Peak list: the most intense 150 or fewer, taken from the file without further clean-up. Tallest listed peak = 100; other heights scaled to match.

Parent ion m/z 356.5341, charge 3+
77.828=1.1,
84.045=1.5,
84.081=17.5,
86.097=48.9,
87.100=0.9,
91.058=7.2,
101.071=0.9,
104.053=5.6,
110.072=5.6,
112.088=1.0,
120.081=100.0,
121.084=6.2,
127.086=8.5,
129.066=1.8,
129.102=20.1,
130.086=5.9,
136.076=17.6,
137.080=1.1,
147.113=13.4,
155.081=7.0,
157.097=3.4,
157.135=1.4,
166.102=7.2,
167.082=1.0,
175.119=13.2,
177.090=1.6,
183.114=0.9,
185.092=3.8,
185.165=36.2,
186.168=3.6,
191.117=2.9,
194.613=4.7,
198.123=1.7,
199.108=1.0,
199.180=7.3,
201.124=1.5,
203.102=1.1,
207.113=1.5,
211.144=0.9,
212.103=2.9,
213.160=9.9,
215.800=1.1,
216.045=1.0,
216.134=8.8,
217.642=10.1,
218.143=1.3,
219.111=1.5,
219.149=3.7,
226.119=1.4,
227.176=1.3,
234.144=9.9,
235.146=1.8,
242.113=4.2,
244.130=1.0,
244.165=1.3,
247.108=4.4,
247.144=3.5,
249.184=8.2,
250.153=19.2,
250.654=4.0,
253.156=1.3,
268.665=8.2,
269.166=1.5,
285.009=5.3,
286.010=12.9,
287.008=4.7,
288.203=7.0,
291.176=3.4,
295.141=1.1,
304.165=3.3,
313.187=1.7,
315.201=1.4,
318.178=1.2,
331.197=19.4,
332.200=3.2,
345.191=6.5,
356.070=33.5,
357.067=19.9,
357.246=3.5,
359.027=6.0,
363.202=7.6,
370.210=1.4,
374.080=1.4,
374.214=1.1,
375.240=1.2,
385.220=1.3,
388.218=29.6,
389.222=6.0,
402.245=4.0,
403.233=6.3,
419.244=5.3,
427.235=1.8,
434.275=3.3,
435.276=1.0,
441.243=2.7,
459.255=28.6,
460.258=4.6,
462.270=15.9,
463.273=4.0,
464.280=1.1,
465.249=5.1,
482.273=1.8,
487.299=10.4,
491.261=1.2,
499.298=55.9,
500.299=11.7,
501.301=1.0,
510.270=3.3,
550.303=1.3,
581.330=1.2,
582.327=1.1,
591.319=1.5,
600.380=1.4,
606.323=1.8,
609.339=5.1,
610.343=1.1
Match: SKFVFAGPSK
Conf.: confident, 99%
Mods: none
Elemental formula: C51H78N12O13
Monoisotopic mass: 1066.5811 Da
Precursor mass error: -0.6 ppm
Intensity explained: 42%
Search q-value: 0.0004
Matched peaks: y1 147.113 | y2 234.144 | y3 331.197 | y3++ 166.102 | y4 388.218 | y4++ 194.613 | y5 459.255 | y6 606.323 | b2 216.134 | b3 363.202 | b4 462.270 | b5 609.339 | y1-H2O 129.102 | y1-NH3 130.086 | y3-H2O 313.187 | y3-H2O++ 157.097 | y4-H2O 370.210 | y5-H2O 441.243 | b2-H2O 198.123 | b2-NH3 199.108 | b3-H2O 345.191 | a4 434.275 | AGP internal 226.119 | GPS internal 242.113 | KFV internal 375.240 | FVFA internal 465.249 | imm(K-NH3) 84.081 | imm(F) 120.081 | imm(F) M+1 121.084 | y2 M+1 235.146 | y3 M+1 332.200 | y4 M+1 389.222 | a4 M+1 435.276 | y5 M+1 460.258 | b4 M+1 463.273 | b4 M+2 464.280 | b5 M+1 610.343

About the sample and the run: The digest was prepared with trypsin. Instrument for these spectra: Q Exactive HF.